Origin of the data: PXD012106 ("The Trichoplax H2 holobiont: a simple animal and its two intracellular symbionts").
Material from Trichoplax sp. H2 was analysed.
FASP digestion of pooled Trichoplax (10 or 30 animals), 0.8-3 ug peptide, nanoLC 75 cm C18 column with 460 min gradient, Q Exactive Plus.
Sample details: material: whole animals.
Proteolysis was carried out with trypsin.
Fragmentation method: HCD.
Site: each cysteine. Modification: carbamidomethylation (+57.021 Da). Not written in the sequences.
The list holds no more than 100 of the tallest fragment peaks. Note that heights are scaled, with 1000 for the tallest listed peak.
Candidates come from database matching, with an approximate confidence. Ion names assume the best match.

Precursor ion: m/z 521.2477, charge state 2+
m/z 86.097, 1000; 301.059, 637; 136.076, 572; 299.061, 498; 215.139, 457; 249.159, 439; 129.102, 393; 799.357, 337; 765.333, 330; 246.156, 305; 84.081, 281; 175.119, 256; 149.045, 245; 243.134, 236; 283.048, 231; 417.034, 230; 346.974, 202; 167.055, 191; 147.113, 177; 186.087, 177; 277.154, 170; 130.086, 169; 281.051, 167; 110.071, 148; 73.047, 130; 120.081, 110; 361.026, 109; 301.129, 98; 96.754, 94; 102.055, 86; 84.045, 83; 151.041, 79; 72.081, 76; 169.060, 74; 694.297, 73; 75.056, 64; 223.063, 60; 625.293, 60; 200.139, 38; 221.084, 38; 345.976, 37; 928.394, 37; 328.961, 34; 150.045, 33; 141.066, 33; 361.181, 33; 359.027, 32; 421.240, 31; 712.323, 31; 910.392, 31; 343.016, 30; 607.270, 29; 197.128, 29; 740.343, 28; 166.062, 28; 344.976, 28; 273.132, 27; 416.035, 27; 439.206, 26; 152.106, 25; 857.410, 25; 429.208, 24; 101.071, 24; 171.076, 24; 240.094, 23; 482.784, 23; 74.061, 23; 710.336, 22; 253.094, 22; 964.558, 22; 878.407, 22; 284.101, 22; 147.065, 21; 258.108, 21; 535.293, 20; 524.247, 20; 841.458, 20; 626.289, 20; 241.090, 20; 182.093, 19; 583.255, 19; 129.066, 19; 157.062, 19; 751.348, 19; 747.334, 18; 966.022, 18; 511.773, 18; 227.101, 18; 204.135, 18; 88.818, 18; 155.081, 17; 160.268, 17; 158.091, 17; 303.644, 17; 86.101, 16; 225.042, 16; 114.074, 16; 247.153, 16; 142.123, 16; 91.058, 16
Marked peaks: 175.119: y1, 246.156: y2, 361.181: y3, 524.247: y4, 625.293: y5, 712.323: y6, 799.357: y7, 928.394: y8, 243.134: b2, 158.091: y1-NH3, 910.392: y8-H2O, 215.139: a2, 74.061: immonium T, 84.045: immonium E-H2O, 86.097: immonium L/I, 102.055: immonium E, 136.076: immonium Y
Call: LESSTYDAR
Estimated probability: 0.99
Modified residues: none
Precursor error: +3.3 ppm
Bonds covered: 8 of 8
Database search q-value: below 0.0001